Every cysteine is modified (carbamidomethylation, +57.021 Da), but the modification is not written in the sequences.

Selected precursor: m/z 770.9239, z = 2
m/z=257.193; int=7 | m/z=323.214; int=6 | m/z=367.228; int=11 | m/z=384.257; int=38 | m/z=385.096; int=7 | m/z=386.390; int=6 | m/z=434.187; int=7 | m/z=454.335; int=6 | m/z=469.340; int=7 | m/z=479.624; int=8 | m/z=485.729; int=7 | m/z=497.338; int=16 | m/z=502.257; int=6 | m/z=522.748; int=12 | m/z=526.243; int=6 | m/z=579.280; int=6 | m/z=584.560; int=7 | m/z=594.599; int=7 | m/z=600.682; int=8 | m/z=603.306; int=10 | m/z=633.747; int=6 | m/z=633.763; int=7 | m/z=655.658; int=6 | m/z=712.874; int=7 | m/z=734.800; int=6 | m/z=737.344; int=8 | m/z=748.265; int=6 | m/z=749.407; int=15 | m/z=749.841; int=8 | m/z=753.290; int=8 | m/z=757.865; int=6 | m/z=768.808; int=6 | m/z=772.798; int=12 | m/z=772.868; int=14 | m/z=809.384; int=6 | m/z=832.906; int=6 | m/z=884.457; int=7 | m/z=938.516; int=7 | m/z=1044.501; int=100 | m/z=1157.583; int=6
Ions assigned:
367.228  b3-NH3+
384.257  b3+
497.338  b4+
502.257  y5+
522.748  y10++
603.306  y6+
712.874  y13-NH3++
1044.501  y10+
1157.583  y11+
Proposed peptide: VLK(carb)IPASWTNPSGK 0.30; alternatively (carb)-VLKIPASWTNPSGK 0.10

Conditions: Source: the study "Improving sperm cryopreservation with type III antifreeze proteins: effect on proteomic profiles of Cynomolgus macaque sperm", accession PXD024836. Recorded for this sample: organism: Macaca fascicularis; material: sperm. Proteins were cut into peptides with trypsin. Instrument of acquisition: timsTOF Pro.